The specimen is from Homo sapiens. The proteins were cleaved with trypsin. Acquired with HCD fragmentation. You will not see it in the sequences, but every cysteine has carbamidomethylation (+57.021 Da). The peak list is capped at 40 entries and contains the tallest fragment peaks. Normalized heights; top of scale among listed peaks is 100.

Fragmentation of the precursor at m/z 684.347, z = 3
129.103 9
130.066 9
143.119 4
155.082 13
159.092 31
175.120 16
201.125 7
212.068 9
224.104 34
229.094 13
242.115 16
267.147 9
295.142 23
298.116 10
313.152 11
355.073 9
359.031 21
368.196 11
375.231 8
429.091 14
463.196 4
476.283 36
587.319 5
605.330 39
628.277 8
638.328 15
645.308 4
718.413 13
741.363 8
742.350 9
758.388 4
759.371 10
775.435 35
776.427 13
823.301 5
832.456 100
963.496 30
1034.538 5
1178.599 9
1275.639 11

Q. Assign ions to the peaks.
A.
832.456,y8
605.330,y5
476.283,y4
775.435,y7
224.104,internal-PGS-H2O
963.496,y9
175.120,y1
242.115,internal-PGS
638.328,y13 2+
155.082,internal-PG
229.094,b2
718.413,y6
313.152,internal-PGSA
1275.639,y13
759.371,b7-NH3
298.116,b3-H2O
1178.599,y12
212.068,b2-NH3
375.231,y3
201.125,internal-SL
587.319,y5-H2O
1034.538,y10
758.388,b7-H2O
463.196,b4
645.308,b6-H2O

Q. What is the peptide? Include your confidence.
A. {"NNSFSLLPGSAMGGLETSLR": 0.99}

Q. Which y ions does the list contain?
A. y1, y3, y4, y5, y6, y7, y8, y9, y10, y12 and y13.